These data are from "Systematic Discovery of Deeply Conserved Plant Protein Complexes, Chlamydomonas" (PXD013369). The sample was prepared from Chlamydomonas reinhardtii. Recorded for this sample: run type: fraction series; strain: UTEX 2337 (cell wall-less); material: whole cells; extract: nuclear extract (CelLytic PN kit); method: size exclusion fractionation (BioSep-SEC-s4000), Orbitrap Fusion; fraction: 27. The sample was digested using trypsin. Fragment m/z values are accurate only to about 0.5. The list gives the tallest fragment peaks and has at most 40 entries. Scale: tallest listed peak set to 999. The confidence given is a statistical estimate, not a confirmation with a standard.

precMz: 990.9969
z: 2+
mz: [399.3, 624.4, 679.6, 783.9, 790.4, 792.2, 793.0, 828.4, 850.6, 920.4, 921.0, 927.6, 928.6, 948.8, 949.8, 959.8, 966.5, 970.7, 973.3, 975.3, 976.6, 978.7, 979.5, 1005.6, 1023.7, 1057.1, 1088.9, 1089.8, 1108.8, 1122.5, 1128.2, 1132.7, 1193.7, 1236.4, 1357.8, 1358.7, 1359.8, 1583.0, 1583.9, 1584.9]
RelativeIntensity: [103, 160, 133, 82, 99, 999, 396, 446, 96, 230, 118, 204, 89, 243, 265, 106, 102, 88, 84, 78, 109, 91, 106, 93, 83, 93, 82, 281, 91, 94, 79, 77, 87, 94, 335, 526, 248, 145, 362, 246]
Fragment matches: y10 (1132.7) | y12 +PQ (1357.8) | y12^2+ (679.6) | y14 +PQ (1583.0) | y14^2+ (792.2) | y18^2+ (920.4) | b6 (399.3) | b8 +PQ (624.4)
Proposed sequence: AAGGAAPQPQQSQSQSQLAR
Confidence: possible
Measured neutral mass: 1979.979 Da